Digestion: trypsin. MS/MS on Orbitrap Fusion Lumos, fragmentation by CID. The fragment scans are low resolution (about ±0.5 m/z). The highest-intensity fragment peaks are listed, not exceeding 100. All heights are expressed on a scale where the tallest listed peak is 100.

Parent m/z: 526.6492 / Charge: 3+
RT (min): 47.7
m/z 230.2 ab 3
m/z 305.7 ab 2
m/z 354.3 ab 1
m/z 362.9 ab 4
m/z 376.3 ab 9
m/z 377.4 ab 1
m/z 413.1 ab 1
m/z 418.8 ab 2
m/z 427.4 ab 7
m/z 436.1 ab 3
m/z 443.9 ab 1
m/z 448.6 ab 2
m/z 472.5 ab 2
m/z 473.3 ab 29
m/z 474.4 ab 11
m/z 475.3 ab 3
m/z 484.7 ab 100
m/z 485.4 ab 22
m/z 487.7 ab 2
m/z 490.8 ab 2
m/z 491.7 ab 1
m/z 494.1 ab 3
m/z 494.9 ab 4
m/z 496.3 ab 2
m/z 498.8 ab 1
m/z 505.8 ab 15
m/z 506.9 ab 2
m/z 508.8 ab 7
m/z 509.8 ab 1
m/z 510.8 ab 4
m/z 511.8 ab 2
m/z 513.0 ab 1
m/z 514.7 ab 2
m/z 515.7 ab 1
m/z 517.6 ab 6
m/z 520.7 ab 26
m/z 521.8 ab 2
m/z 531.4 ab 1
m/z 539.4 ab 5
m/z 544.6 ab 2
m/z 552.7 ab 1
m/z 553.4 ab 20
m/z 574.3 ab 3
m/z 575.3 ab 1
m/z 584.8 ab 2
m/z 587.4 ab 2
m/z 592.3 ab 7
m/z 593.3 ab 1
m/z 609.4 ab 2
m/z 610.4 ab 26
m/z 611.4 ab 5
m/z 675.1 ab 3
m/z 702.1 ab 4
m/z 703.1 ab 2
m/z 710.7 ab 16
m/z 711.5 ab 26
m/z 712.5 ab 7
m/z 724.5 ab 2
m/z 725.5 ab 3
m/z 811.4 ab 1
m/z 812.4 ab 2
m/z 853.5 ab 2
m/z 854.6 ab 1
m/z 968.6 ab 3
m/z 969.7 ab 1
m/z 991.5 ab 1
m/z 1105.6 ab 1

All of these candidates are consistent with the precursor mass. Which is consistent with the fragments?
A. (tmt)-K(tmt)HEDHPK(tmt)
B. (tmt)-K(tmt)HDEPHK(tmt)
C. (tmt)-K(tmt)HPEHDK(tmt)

A

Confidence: almost certain, 99%
Peak annotations: b2^2 at 362.9, y1 at 376.3, y1 13C at 377.4, b3^2 at 427.4, y2 at 473.3, y2 13C at 474.4, b4^2 at 484.7, y6^2 at 496.3, p-18^3 at 520.7, b5^2 at 553.4, b1 at 587.4, y3-18 at 592.3, y3-18 13C at 593.3, y3 at 610.4, y3 13C at 611.4, y4 at 725.5, b4 at 968.6, b4 13C at 969.7